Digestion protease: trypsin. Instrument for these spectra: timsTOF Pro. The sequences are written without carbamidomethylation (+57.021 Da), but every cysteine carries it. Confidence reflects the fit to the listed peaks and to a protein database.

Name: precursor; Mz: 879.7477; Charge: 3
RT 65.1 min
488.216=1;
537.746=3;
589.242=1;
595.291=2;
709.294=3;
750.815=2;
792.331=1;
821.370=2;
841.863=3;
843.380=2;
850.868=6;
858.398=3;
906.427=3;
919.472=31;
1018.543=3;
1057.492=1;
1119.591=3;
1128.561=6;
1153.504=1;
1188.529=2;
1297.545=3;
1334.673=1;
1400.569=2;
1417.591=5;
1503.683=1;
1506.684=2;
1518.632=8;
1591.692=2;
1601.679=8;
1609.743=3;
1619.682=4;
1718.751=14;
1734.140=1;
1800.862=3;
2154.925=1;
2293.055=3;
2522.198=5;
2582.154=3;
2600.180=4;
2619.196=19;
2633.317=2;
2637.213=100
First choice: DTKEDTFHVDDNTTVPVQMMSVK, very high, 99%
PTMs: none; Molecular formula: C111H177N29O41S2; Theoretical neutral mass: 2636.2098 Da; Mass error: +4.3 ppm; Share of listed intensity explained: 76%; Cleavages seen: 11 of 22
Assignments:
488.216=1 unassigned;
537.746=3 unassigned;
589.242=1 b5;
595.291=2 y5;
709.294=3 b12^2+;
750.815=2 b13-18^2+;
792.331=1 unassigned;
821.370=2 unassigned;
841.863=3 unassigned;
843.380=2 unassigned;
850.868=6 b15-18^2+;
858.398=3 unassigned;
906.427=3 unassigned;
919.472=31 y8;
1018.543=3 y9;
1057.492=1 unassigned;
1119.591=3 y10;
1128.561=6 unassigned;
1153.504=1 unassigned;
1188.529=2 b10;
1297.545=3 unassigned;
1334.673=1 y12;
1400.569=2 b12-17;
1417.591=5 b12;
1503.683=1 unassigned;
1506.684=2 unassigned;
1518.632=8 b13;
1591.692=2 a14;
1601.679=8 b14-18;
1609.743=3 unassigned;
1619.682=4 b14;
1718.751=14 b15;
1734.140=1 unassigned;
1800.862=3 y16;
2154.925=1 unassigned;
2293.055=3 y20;
2522.198=5 y22;
2582.154=3 unassigned;
2600.180=4 unassigned;
2619.196=19 unassigned;
2633.317=2 unassigned;
2637.213=100 precursor